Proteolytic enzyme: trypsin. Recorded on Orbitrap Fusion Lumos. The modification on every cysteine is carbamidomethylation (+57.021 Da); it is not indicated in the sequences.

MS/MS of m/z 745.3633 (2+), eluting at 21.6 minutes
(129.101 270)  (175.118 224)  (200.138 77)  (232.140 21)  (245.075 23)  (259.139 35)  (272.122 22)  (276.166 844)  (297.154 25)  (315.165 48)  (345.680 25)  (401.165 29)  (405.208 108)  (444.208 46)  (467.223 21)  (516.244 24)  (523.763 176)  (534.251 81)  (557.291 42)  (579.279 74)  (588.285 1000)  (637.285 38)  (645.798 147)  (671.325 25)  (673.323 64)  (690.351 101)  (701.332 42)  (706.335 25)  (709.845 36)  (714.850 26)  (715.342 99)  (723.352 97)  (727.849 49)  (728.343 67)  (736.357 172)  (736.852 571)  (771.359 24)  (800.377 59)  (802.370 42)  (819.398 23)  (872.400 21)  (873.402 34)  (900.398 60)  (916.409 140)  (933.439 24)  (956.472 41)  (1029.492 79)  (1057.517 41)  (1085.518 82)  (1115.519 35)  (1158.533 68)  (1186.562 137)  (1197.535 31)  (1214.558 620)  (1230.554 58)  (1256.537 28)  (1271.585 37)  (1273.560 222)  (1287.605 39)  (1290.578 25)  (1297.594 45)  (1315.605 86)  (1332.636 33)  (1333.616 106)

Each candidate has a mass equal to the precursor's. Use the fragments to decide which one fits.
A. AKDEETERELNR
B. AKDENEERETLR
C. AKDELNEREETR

Answer C: AKDELNEREETR.

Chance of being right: 0.99
Labelled peaks: 175.118 is y1; 200.138 is b2; 245.075 is internal DE; 259.139 is y2-17; 276.166 is y2; 297.154 is b3-18; 315.165 is b3; 405.208 is y3; 444.208 is b4; 467.223 is y7(2+); 516.244 is y4-18; 523.763 is y8(2+); 534.251 is y4; 557.291 is b5; 579.279 is y9-18(2+); 588.285 is y9(2+); 637.285 is y10-17(2+); 645.798 is y10(2+); 673.323 is y5-17; 690.351 is y5; 701.332 is y11-17(2+); 709.845 is y11(2+); 736.357 is precursor-18(2+); 736.852 is precursor-17(2+); 800.377 is b7; 802.370 is y6-17; 819.398 is y6; 916.409 is y7-17; 933.439 is y7; 956.472 is b8; 1029.492 is y8-17; 1057.517 is a9; 1085.518 is b9; 1158.533 is y9-17; 1186.562 is a10; 1197.535 is b10-17; 1214.558 is b10; 1273.560 is y10-17; 1287.605 is a11; 1290.578 is y10; 1297.594 is b11-18; 1315.605 is b11